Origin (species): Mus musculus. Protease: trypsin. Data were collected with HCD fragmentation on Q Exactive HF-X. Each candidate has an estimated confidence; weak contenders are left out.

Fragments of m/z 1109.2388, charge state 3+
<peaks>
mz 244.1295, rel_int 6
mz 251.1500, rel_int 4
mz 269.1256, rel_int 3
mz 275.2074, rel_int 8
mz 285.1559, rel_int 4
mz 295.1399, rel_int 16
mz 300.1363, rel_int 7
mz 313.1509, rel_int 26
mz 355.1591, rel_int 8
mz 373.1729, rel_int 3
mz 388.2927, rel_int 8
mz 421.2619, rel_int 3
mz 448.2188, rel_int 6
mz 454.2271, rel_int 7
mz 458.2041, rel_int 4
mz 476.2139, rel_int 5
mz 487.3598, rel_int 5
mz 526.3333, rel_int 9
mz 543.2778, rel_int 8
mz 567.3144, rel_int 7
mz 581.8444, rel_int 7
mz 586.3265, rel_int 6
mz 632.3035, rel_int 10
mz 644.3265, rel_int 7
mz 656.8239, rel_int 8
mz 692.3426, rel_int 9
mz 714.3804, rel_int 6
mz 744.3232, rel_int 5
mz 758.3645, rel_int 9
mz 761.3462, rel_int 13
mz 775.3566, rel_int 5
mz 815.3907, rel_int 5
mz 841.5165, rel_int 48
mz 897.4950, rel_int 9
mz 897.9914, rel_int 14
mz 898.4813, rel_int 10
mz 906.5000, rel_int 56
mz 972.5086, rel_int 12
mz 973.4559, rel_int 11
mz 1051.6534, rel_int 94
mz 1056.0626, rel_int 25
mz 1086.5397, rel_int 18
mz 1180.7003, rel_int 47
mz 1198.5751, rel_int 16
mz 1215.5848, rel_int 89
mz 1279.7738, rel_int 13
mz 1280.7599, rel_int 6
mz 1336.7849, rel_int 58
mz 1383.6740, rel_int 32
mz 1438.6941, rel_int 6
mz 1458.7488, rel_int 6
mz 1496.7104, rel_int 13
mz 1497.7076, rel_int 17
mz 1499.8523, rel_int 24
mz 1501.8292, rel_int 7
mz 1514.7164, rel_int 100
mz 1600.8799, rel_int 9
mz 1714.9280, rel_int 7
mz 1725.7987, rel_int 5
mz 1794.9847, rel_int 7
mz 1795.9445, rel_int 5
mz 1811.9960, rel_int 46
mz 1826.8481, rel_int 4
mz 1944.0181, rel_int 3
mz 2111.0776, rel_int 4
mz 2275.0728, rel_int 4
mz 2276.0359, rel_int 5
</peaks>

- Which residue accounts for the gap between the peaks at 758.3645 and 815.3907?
  A residue mass of 57.0215, that of glycine (G), matches the observed gap of 57.0262.

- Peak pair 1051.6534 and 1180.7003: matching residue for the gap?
  The separation is 129.0469, consistent with glutamate (E) at residue mass 129.0426.

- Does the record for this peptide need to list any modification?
  No.

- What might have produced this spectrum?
  KDEGLTNGGTLEPAMPNTYGVEPLPQEVLKK, probability 0.99

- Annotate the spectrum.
  1514.7164 is b15+ | 1051.6534 is y9+ | 1215.5848 is b12+ | 1336.7849 is y12+ | 906.5000 is y16++ | 841.5165 is y7+ | 1180.7003 is y10+ | 1811.9960 is y16+ | 1383.6740 is b14+ | 313.1509 is int. PNT | 1056.0626 is y19++ | 1499.8523 is y13+ | 1086.5397 is b11+ | 1497.7076 is b15-NH3+ | 295.1399 is int. PNT-H2O | 1198.5751 is b12-NH3+ | 897.9914 is y16-NH3++ | 1496.7104 is b15-H2O+ | 1279.7738 is y11+ | 973.4559 is b10+ | 632.3035 is int. PNTYGV | 758.3645 is b7+ | 1600.8799 is y14+ | 897.4950 is y16-H2O++ | 526.3333 is y9++ | 692.3426 is b14++ | 543.2778 is b5+ | 355.1591 is b3-H2O+ | 656.8239 is b13++ | 275.2074 is y2+ | 388.2927 is y3+ | 1714.9280 is y15+ | 1794.9847 is y16-NH3+ | 567.3144 is int. PQEVL | 581.8444 is y10-H2O++ | 300.1363 is int. PAM | 644.3265 is b6+ | 454.2271 is int. PQEV | 244.1295 is b2+ | 1725.7987 is b17+ | 476.2139 is int. PNTY | 487.3598 is y4+ | 815.3907 is b8+ | 1826.8481 is b18+ | 2275.0728 is b22+ | 421.2619 is y7++ | 373.1729 is b3+

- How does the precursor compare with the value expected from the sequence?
  The theoretical m/z is 1109.2377, which gives an error of +1.0 ppm.

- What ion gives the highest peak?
  The m/z 1514.7164 peak is b15+, meaning the first 15 residues (KDEGLTNGGTLEPAM), charge 1+.

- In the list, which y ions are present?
  y2, y3, y4, y7, y9, y10, y11, y12, y13, y14, y15, y16 and y19.

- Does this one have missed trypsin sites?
  2 skipped, after K1 and K30.